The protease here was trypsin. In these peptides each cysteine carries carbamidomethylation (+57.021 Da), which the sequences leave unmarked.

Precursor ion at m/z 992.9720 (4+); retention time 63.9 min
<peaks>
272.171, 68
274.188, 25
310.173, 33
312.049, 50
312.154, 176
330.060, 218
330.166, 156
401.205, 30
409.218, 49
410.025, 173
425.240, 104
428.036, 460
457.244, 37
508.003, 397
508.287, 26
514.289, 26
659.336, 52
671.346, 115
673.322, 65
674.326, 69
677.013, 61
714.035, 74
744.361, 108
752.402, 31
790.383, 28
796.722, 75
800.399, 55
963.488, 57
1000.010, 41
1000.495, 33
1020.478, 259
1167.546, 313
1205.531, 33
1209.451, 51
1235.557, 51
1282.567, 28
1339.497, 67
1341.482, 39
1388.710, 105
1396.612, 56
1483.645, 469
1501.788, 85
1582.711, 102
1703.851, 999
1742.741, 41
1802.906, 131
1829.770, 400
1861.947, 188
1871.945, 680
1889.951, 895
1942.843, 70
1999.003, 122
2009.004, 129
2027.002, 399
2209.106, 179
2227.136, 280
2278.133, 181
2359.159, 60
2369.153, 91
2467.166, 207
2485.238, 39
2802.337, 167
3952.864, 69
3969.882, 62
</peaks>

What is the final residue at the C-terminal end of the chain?
R = arginine.

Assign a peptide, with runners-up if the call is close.
YRENRPGYPAIAISDVSHLSCVSNDFGYEYVFSR - 99%

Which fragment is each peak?
409.22 -> y3 | 508.29 -> y4 | 659.34 -> b11 2+ | 671.35 -> y5 | 714.04 -> b19 3+ | 800.40 -> y6 | 1020.48 -> y8 | 1167.55 -> y9 | 1282.57 -> y10 | 1388.71 -> b12 | 1396.61 -> y11 | 1483.65 -> y12 | 1501.79 -> b13 | 1582.71 -> y13 | 1703.85 -> b15 | 1742.74 -> y14 | 1802.91 -> b16 | 1829.77 -> y15 | 1861.95 -> a17 | 1871.95 -> b17-H2O | 1889.95 -> b17 | 1942.84 -> y16 | 1999.00 -> a18 | 2009.00 -> b18-H2O | 2027.00 -> b18 | 2209.11 -> b20-H2O | 2227.14 -> b20 | 2369.15 -> b21-H2O | 2802.34 -> b25

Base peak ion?
The ion b15 accounts for m/z 1703.851: the first 15 residues (YRENRPGYPAIAISD), charge 1+.

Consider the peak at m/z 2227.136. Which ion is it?
m/z: 2227.136 | Ion: b20 | Description: the first 20 residues (YRENRPGYPAIAISDVSHLS), charge 1+